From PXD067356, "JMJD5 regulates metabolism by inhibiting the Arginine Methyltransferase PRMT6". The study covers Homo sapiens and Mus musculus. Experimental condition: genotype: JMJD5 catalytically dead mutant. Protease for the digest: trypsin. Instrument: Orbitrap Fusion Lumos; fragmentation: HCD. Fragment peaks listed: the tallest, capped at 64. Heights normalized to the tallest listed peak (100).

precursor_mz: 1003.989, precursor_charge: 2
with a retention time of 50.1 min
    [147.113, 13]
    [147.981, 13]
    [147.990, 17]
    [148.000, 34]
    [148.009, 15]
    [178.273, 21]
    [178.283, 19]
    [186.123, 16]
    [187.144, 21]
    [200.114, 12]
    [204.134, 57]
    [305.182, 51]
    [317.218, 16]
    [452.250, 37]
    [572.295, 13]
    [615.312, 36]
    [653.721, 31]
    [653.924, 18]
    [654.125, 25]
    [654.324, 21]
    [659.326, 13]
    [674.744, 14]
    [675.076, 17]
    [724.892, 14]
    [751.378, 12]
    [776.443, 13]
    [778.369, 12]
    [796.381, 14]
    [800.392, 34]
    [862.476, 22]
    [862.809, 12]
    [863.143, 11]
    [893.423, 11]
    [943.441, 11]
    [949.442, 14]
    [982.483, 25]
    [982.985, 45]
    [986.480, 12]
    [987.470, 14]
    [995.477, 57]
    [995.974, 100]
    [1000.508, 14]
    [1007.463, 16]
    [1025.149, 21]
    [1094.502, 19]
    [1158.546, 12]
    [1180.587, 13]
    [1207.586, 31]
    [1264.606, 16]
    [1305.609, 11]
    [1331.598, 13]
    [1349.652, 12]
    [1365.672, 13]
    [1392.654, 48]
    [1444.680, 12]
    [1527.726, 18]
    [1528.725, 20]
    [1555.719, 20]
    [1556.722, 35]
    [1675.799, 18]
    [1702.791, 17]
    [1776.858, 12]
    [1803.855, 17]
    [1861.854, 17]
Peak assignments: 147.113 is y1, 186.123 is y2-H2O, 200.114 is b1, 204.134 is y2, 305.182 is y3, 452.250 is y4, 572.295 is b4, 615.312 is y5, 659.326 is b5, 778.369 is b13++, 800.392 is y7, 893.423 is b7, 995.477 is precursor-NH3++, 995.974 is precursor-NH3++ isotope, 1000.508 is y9, 1007.463 is b8, 1094.502 is b9, 1207.586 is b10, 1264.606 is b11, 1392.654 is b12, 1527.726 is a13, 1528.725 is a13 isotope, 1555.719 is b13, 1556.722 is b13 isotope, 1702.791 is b14, 1803.855 is b15
Sequence: [+43.0058]-RVSWSSFNSLGQYFTGK
Estimated probability: 65%
Other possibilities: another sequence or form (prob. 35%)
Neutral mass: 2005.963 Da